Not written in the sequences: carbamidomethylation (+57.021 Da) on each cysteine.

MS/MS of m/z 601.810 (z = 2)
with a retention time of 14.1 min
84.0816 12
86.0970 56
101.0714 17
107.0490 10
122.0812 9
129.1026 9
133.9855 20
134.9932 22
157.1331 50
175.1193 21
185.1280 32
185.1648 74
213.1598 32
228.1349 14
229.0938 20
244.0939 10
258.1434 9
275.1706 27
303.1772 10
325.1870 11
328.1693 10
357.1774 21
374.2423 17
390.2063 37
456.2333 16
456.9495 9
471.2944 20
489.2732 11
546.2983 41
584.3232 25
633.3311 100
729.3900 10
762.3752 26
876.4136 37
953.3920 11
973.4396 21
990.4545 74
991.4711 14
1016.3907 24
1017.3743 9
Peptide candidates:
1) VLNNESGVSQR | 99%
Modified residues: none
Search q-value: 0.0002
Precursor neutral mass: 1201.605 Da
Order not shown by the fragments: V1-L2
Annotated peaks:
ion	m/z
imm. L/I	86.10
imm. Q	101.07
y1+	175.12
a2+	185.16
b2+	213.16
int(LN)	228.13
int(NN)	229.09
int(NE)	244.09
y2+	303.18
y3+	390.21
y4+	489.27
y5+	546.30
y6+	633.33
y7+	762.38
y8+	876.41
y9-NH3+	973.44
y9+	990.45

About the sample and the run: Protease used: trypsin. For these measurements the instrument was Q Exactive Plus.